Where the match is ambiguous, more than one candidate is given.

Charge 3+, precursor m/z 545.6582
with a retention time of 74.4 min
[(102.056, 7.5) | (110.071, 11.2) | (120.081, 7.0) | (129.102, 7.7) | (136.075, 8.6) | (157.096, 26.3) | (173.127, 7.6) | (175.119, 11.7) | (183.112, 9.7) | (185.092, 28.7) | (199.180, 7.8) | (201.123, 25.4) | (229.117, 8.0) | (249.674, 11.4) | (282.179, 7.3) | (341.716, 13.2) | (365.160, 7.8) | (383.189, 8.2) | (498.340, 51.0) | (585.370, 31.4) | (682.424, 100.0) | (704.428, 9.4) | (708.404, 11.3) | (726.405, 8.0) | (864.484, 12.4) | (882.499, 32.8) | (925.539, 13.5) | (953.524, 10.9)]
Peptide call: EVLRVEVGAPSPLLR
Est. probability: 99%
Chemical formula: C73H127N21O21
Error: +0.8 ppm
Cleavages seen: 7 of 14
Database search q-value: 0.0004
Observed mass: 1633.953 Da
Residues the ladder does not order: E1-V2, L3-E6, V7-G8, P12-L14
Matched peaks: a1 at 102.056, internal VG-CO at 129.102, internal VG at 157.096, y1 at 175.119, internal PS at 185.092, a2 at 201.123, b2 at 229.117, y4^2 at 249.674, y6^2 at 341.716, y4 at 498.340, y5 at 585.370, y6 at 682.424, b6-H2O at 708.404, b6 at 726.405, b8-H2O at 864.484, b8 at 882.499, a9 at 925.539, b9 at 953.524

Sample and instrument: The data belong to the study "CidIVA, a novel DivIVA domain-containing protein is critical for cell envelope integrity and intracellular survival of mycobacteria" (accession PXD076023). Sample details: organism: Mycobacterium smegmatis; material: cell lysate immunoprecipitate; treatment: anti-FLAG pull-down; time: 12 h growth. Peptides were produced with trypsin as the protease. These are HCD spectra acquired on orbitrap.